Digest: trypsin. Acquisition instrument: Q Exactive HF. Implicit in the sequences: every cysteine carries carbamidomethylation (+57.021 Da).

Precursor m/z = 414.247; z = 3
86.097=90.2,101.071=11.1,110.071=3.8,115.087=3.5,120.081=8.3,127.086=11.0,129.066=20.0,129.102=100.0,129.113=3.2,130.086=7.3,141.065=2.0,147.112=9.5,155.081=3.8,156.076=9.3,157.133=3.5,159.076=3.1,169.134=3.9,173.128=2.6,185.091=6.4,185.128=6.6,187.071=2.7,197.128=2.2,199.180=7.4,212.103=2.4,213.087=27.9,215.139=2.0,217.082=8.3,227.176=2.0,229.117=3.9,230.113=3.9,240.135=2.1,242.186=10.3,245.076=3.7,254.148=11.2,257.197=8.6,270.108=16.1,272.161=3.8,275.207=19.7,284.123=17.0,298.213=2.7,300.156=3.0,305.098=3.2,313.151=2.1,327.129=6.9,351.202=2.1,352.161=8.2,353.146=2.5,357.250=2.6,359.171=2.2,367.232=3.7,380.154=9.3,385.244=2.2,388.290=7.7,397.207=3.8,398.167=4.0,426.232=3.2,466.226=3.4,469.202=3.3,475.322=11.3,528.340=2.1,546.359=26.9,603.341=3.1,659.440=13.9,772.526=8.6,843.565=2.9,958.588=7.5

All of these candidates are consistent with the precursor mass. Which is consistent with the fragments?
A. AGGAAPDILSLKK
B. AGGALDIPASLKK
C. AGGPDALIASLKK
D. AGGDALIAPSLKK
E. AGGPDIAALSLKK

C fits best.

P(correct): 99%
Identified fragments:
86.097	L/I immonium
101.071	a2
127.086	internal GP-CO
129.066	b2
129.102	y1-H2O
130.086	y1-NH3
141.065	internal AS-H2O
147.112	y1
155.081	internal GP
157.133	internal AL-CO
159.076	internal AS
185.091	internal PD-CO
185.128	internal AL
187.071	internal DA
199.180	internal LI-CO
212.103	internal GGP
213.087	internal PD
227.176	internal LI
242.186	internal LK
254.148	internal IAS-H2O
257.197	y2-H2O
270.108	internal GPD
272.161	internal IAS
275.207	y2
284.123	internal PDA
298.213	internal ALI
300.156	internal DAL
327.129	internal GGPD
380.154	b5-H2O
385.244	internal LIAS
388.290	y3
397.207	internal PDAL
398.167	b5
469.202	b6
475.322	y4
546.359	y5
659.440	y6
772.526	y7
843.565	y8
958.588	y9